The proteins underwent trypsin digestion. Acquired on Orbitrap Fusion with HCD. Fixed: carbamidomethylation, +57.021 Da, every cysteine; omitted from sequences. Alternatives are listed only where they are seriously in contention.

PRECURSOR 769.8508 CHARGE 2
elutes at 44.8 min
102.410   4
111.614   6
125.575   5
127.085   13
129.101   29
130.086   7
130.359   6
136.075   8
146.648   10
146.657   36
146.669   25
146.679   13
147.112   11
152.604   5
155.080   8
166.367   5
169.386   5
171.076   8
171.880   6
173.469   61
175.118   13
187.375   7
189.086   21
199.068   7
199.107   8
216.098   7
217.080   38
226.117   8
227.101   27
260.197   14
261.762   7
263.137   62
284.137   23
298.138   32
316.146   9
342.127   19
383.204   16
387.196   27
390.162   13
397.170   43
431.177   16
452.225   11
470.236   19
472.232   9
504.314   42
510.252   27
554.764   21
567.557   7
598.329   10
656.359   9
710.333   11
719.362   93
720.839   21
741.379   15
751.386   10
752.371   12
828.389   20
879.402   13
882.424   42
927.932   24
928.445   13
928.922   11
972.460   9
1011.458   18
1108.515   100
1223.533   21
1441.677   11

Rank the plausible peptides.
* DTVDPEYPTTTGSR [high]

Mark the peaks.
1108.515 -> y10; 719.362 -> y7; 882.424 -> y8; 217.080 -> b2; 298.138 -> b3-H2O; 1223.533 -> y11; 554.764 -> y10 2+; 189.086 -> a2; 342.127 -> int. DPE; 1011.458 -> y9; 431.177 -> b4; 175.118 -> y1; 390.162 -> int. PEY; 316.146 -> b3; 136.075 -> Imm-Y; 199.068 -> b2-H2O

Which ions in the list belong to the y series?
y1, y7, y8, y9, y10 and y11.

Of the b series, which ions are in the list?
b2, b3 and b4.